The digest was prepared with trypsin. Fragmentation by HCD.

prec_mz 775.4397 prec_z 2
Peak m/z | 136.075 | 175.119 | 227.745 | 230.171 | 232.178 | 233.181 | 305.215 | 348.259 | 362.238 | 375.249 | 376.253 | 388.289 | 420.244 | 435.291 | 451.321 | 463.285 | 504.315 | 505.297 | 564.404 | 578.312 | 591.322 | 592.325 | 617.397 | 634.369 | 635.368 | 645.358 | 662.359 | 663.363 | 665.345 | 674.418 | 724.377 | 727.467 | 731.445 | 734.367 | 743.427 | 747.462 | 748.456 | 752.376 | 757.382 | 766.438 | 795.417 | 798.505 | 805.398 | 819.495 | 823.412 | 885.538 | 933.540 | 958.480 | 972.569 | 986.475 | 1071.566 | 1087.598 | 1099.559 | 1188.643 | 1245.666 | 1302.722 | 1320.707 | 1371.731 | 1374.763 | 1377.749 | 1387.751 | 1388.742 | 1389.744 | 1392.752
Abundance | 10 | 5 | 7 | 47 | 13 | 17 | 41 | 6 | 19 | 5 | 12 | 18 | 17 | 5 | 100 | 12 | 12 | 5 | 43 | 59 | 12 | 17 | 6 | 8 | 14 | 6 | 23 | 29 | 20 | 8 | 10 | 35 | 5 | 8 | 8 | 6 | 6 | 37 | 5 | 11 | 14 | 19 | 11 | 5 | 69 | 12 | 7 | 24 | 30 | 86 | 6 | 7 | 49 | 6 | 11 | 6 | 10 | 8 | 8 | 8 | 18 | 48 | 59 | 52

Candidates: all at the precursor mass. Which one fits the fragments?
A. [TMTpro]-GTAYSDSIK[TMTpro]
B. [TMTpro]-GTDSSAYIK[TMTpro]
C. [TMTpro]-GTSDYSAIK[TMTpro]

The answer is B.

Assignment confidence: near certain
Assignments: 136.075 [imm(Y)], 305.215 [tag ion], 362.238 [b1], 435.291 [a2], 451.321 [y1], 463.285 [b2], 564.404 [y2], 578.312 [b3], 665.345 [b4], 724.377 [a5], 727.467 [y3], 734.367 [b5-18], 752.376 [b5], 766.438 [parent-18(2+)], 795.417 [a6], 798.505 [y4], 805.398 [b6-18], 823.412 [b6], 885.538 [y5], 958.480 [a7], 972.569 [y6], 986.475 [b7], 1071.566 [a8], 1087.598 [y7], 1099.559 [b8], 1188.643 [y8]
Further peaks fit a co-eluting peptide: [TMTpro]-AQLGGPEAAK[TMTpro], charge 2, m/z 775.47; its peaks: 617.397 [b3], 674.418 [b4], 819.495 [y5], 933.540 [y7]